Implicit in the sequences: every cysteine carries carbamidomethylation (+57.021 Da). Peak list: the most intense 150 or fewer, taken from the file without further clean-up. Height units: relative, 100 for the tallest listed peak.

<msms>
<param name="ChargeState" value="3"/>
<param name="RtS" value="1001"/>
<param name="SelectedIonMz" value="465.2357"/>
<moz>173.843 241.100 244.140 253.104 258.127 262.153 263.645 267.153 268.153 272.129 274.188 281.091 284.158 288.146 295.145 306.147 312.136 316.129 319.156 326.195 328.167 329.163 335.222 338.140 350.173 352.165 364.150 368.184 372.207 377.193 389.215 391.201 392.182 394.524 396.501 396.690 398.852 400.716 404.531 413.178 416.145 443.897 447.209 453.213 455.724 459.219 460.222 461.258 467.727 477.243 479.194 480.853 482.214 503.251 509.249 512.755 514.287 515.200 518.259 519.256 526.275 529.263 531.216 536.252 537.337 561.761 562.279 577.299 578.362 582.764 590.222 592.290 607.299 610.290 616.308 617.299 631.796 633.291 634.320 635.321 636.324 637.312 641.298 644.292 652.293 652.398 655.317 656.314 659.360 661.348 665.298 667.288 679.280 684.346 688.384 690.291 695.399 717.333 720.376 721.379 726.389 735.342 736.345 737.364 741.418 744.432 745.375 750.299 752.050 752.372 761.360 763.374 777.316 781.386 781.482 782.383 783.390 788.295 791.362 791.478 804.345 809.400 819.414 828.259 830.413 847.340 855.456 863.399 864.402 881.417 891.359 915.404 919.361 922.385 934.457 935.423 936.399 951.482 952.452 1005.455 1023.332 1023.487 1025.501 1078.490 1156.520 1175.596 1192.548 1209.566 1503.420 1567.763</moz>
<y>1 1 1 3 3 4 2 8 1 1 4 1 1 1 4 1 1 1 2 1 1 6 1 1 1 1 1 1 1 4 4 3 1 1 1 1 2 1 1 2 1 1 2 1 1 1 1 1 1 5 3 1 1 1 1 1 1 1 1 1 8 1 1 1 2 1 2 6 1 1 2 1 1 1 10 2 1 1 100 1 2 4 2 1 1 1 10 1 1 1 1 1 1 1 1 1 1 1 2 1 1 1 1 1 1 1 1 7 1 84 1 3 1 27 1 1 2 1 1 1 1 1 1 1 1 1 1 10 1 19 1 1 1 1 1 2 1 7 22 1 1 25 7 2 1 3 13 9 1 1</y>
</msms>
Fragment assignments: 752.372 y6, 1023.487 y9, 952.452 y8, 881.417 y7, 1192.548 y10-NH3, 655.317 y5, 863.399 y7-H2O, 1209.566 y10, 526.275 y4, 329.163 int AWA, 389.215 y3, 274.188 y2, 637.312 y5-H2O, 935.423 y8-NH3, 319.156 y5-H2O++, 735.342 y6-NH3, 610.290 b11++, 736.345 y6-NH3 isotope, 864.402 y7-H2O isotope, 509.249 y4-NH3, 352.165 int HDV, 631.796 y11-H2O++, 467.727 y8-H2O++
Match: LAWAAEPEHDVR [0.99]
Modifications: none
Formula: C62H92N18O19
Mass error: +4.8 ppm
Matched intensity: 43%
Bonds covered: 10 of 11
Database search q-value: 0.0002
Measured neutral mass: 1392.685 Da
Cleavage: one end was not made by the enzyme
Residues whose order the peaks leave open: L1-A2

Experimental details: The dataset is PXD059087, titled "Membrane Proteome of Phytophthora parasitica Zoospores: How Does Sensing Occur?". Species sampled: Phytophthora nicotianae. Conditions of this sample: material: zoospore flagella membrane fraction; time: zoospore stage; medium: V8 liquid medium, then 2% water agar for 7 days, zoospores released in water; extract: membrane-enriched (Mem-PER), SDS-PAGE gel band in-gel tryptic digest. The digestion used trypsin. The mass spectrometer used for acquisition was timsTOF Pro.